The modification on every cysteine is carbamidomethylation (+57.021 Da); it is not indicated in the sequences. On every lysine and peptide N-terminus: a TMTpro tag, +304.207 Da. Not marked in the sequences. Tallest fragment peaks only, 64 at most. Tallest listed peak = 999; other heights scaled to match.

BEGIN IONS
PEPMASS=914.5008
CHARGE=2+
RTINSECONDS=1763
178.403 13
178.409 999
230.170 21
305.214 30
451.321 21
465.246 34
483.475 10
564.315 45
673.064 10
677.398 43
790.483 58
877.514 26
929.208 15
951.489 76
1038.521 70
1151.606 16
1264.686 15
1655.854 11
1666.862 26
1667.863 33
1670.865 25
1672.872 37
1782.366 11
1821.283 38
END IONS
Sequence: CVIISPNCEK (99%)
Modifications: only the fixed ones | Molecular formula: C66[13C]14H136N16[15N]4O23S2 | Theoretical neutral mass: 1826.9880 Da | Precursor error: -0.5 ppm | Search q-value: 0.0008 | Residues the ladder does not order: P6-E9
Interpreted peaks: y5 at 951.489, y6 at 1038.521, b4 at 790.483, b2 at 564.315, b3 at 677.398, b1 at 465.246, whole tag at 305.214, b5 at 877.514, y1 at 451.321, y7 at 1151.606, y8 at 1264.686

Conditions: The sample is from Homo sapiens. Sample details: strain: HCT116; material: cell lysate; extract: soluble fraction after 48-58 °C heat gradient; multiplexed treatments: water control, O-acetyl-ADP-ribose, ADP-ribose, nicotinamide, NAD, AMP (1 mM each). Proteolysis: trypsin. Acquisition details: instrument Orbitrap Fusion Lumos, fragmentation HCD.